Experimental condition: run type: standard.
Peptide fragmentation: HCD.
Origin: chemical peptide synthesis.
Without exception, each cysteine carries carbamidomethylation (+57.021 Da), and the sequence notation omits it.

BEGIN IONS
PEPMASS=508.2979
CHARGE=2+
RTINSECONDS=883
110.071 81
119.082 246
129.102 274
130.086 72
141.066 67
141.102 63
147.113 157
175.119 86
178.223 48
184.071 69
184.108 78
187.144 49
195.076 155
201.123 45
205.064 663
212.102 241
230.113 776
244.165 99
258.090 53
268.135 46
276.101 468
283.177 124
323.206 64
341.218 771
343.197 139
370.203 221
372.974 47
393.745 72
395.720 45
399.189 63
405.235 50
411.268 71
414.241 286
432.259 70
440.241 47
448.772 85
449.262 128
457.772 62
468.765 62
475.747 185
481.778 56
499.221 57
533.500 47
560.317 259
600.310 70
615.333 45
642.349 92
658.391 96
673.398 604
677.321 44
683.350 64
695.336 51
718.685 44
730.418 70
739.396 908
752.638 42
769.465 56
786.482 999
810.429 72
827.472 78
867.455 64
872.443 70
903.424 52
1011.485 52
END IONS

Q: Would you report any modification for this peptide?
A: Negative.

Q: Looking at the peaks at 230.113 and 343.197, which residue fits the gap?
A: With a residue mass of 113.084, leucine or isoleucine (L/I) matches the gap of 113.084.

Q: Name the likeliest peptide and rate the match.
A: TQIIQREK - confident, 99%

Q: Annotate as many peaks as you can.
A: 786.482 y6; 230.113 b2; 673.398 y5; 414.241 y3-H2O; 129.102 y1-H2O; 560.317 y4; 212.102 b2-H2O; 147.113 y1; 343.197 b3; 449.262 y7-NH3²⁺; 448.772 y7-H2O²⁺; 393.745 y6²⁺; 130.086 y1-NH3; 432.259 y3; 457.772 y7²⁺

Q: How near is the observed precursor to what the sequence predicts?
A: A theoretical m/z of 508.2984 puts the error at -0.9 ppm.

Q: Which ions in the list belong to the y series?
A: y1, y3, y4, y5, y6 and y7.

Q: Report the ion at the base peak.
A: That's y6 at m/z 786.482, in other words the last 6 residues (IIQREK), charge 1+.